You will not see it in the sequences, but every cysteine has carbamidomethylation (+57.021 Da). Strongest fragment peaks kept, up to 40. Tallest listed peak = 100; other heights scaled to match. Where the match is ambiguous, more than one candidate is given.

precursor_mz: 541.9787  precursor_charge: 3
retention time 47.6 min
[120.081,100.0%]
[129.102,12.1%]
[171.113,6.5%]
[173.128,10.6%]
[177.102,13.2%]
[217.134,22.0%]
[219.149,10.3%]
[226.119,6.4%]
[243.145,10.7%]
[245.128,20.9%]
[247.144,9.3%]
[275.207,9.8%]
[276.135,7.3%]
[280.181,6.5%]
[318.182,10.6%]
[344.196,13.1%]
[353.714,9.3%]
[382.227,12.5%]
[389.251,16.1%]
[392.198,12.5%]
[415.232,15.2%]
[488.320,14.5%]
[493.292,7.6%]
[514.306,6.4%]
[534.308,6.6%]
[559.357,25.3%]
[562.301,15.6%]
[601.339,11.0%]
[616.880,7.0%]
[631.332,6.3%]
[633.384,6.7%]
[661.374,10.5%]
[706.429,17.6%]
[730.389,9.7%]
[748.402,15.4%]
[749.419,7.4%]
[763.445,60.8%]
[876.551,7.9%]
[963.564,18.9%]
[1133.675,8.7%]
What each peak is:
mz,ion
275.207,y2
389.251,y3
488.320,y4
559.357,y5
280.181,y5 2+
706.429,y6
353.714,y6 2+
763.445,y7
382.227,y7 2+
963.564,y9
1133.675,y11
616.880,y12 2+
245.128,b2
392.198,b3
562.301,b5
661.374,b6
748.402,b7
129.102,y1-H2O
730.389,b7-H2O
217.134,a2
534.308,a5
171.113,int VA
219.149,int FV-CO
243.145,int NK
247.144,int FV
276.135,int GFA
318.182,int FVA
344.196,int PFV
415.232,int PFVA
514.306,int PFVAV
601.339,int PFVAVS
120.081,immonium F
Proposed peptide: FPFVAVSIGFAVNKK (confidence 0.98)
Formula: C80H122N18O18 | Share of listed intensity explained: 89% | Protein match: Inositol monophosphatase 1 (IMPA1, P29218) | Organism: Homo sapiens | Precursor neutral mass: 1622.914 Da | Residues the ladder does not order: F1-P2

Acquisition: Sample origin: Homo sapiens. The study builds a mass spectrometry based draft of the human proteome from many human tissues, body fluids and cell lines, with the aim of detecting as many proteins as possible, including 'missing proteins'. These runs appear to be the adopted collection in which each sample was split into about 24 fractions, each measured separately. The proteins had been digested by trypsin. The data were collected using HCD fragmentation.